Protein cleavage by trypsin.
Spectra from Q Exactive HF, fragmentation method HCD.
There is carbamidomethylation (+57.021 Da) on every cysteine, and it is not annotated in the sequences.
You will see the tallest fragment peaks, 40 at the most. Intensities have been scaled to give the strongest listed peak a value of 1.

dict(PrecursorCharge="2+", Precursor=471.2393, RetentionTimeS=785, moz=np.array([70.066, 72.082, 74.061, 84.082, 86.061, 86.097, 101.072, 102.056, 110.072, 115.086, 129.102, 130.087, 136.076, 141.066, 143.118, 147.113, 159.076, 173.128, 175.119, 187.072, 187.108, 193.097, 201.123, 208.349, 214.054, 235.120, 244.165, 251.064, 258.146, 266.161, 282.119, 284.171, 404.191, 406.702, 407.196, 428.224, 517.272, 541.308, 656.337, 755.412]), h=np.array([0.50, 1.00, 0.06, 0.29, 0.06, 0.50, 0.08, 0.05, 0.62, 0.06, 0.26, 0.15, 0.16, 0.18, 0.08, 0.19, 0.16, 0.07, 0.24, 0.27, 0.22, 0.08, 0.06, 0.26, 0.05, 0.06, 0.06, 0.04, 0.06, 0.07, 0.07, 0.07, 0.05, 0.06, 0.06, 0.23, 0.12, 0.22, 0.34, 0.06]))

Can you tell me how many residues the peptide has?
A total of 9 residues.

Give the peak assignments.
  72.082 immonium V
  84.082 immonium K-NH3
  86.097 immonium L/I
  110.072 immonium H
  129.102 y1-H2O
  130.087 y1-NH3
  147.113 y1
  159.076 a2
  173.128 internal-IS-CO
  187.072 b2
  201.123 internal-IS
  258.146 a3
  266.161 y2-H2O
  282.119 internal-SGH
  284.171 y2
  428.224 y4
  541.308 y5
  656.337 y6
  755.412 y7

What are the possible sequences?
ADVDISGHK
Probability: 99%

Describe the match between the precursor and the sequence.
Compared with the calculated m/z (471.2380), the error amounts to +2.8 ppm.

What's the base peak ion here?
The ion observed at m/z 72.082 is immonium V. It represents the immonium ion of valine.

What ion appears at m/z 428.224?
m/z 428.224 = y4; the last 4 residues (SGHK), charge 1+.

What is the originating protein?
AHNAK nucleoprotein (AHNAK, A0ABI8ARF9), residues 697 to 705.